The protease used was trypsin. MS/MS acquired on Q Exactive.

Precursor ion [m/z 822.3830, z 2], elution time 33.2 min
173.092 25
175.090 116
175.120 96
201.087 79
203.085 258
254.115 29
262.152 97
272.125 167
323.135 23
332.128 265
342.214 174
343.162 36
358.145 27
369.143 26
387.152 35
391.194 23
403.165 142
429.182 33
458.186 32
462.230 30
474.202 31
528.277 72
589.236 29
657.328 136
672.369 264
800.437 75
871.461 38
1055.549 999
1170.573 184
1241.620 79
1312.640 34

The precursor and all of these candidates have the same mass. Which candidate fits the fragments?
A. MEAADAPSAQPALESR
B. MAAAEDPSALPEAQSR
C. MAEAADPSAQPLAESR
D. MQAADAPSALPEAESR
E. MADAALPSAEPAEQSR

Pick C, MAEAADPSAQPLAESR.

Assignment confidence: high
Explained peaks: int(AE-CO) = 173.092, a2 = 175.090, y1 = 175.120, int(AE) = 201.087, b2 = 203.085, int(AEA-H2O) = 254.115, y2 = 262.152, int(AEA) = 272.125, b3 = 332.128, int(AEAA) = 343.162, int(EAAD) = 387.152, y3 = 391.194, b4 = 403.165, y4 = 462.230, b5 = 474.202, y10++ = 528.277, b6 = 589.236, y6 = 672.369, y7 = 800.437, y8 = 871.461, y10 = 1055.549, y11 = 1170.573, y12 = 1241.620, y13 = 1312.640